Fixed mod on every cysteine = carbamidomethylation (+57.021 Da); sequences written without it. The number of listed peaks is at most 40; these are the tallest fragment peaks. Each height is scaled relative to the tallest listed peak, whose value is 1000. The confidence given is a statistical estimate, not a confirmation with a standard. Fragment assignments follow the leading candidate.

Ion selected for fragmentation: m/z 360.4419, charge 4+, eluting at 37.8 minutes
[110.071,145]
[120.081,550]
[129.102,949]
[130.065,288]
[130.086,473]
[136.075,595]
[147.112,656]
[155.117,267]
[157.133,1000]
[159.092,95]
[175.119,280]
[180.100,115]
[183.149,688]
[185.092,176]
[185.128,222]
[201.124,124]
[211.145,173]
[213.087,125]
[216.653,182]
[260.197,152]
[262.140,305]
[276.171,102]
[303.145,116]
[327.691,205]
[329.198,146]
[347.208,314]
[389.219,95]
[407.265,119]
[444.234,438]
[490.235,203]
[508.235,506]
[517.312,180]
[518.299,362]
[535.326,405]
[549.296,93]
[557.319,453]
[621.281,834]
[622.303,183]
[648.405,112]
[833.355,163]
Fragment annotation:
m/z 147.11: y1
m/z 262.14: y2
m/z 180.10: y3^2+
m/z 490.24: y7^2+
m/z 276.17: b2
m/z 347.21: b3
m/z 129.10: y1-H2O
m/z 130.09: y1-NH3
m/z 329.20: b3-H2O
m/z 621.28: int. YRWD
m/z 120.08: imm. F
m/z 136.08: imm. Y
m/z 159.09: imm. W
Best candidate: KFAIYRWDPDK
Reliability: secure, 99%
Neutral mass: 1437.738 Da

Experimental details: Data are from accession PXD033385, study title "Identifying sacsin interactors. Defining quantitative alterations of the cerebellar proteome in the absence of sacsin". Organisms in this study: Homo sapiens and Mus musculus. Sample details: strain: C57BL/6; material: cerebellum; genotype: wild type; extract: whole tissue lysate (8 M urea); method: Orbitrap Exploris 480. The proteins were cleaved with trypsin. Peptide fragmentation: HCD.